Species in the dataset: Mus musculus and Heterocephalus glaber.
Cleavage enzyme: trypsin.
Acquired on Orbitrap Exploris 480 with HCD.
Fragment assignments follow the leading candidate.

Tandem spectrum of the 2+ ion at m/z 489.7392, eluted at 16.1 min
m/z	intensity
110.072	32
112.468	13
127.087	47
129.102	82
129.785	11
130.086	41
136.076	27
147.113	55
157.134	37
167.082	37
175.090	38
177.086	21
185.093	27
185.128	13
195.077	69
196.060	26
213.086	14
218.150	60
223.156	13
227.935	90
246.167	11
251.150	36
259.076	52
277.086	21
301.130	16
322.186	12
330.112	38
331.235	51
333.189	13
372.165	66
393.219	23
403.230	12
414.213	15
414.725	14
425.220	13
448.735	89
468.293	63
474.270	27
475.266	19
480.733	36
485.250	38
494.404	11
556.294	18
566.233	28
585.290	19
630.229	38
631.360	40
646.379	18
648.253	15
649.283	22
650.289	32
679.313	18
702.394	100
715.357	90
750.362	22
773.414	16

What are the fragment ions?
y1 +K (147.113); y2 +A (218.150); y3 +L (331.235); y4 +H (468.293); y5 +Y (631.360); y6 +A (702.394); y7(2+) +M[Oxidation] (425.220); b2 +EM[Oxidation] (277.086); b5 +AYH (648.253); y1-H2O (129.102); y1-NH3 (130.086); y7-CH4SO(2+) (393.219); b2-CH4SO (213.086); b2-H2O (259.076); b3-H2O (330.112); b5-H2O (630.229); b6-H2O(2+) (372.165); precursor-H2O(2+) (480.733); internal HLA (322.186); internal YHL (414.213); internal AYHL (485.250); H immonium (110.072); Y immonium (136.076)

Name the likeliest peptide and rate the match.
EM[Oxidation]AYHLAK
Assignment confidence: 99%

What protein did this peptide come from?
11-beta-hydroxysteroid dehydrogenase 1 (HSD11B1, A0A0P6J787, Heterocephalus glaber), residues 83 to 90; number of other genes with the same peptide: 1.